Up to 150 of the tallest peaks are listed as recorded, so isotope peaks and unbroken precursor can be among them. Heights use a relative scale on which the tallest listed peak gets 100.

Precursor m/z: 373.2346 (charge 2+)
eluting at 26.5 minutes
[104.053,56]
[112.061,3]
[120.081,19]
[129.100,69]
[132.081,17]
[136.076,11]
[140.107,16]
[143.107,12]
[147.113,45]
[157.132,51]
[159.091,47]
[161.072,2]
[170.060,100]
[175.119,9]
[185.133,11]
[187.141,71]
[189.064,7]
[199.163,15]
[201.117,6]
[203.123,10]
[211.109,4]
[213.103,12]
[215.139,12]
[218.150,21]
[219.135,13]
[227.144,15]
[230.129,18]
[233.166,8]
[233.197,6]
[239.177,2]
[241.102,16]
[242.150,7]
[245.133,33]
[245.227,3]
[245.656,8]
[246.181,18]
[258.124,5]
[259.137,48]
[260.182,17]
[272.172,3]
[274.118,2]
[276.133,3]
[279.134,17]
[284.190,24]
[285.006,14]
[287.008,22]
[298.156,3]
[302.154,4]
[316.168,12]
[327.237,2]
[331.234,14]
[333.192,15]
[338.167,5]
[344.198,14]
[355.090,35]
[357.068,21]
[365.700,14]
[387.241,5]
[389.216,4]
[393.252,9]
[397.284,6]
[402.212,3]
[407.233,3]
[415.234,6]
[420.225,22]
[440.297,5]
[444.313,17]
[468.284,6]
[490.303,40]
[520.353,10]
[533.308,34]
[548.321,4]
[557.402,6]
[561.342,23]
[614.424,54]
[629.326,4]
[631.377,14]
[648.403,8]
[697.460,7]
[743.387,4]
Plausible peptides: {"MGILLAK": 0.99}
Modifications: none
Molecular formula: C34H64N8O8S
Calculated monoisotopic mass: 744.4568 Da
Share of listed intensity explained: 17%
Backbone bonds with an ion: 6 of 6
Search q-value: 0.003
Measured neutral mass: 744.455 Da
Explained peaks:
m/z 147.113: y1
m/z 218.150: y2
m/z 331.234: y3
m/z 444.313: y4
m/z 557.402: y5
m/z 614.424: y6
m/z 302.154: b3
m/z 415.234: b4
m/z 161.072: a2
m/z 387.241: a4
m/z 104.053: Imm-M

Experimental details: Proteolysis: trypsin.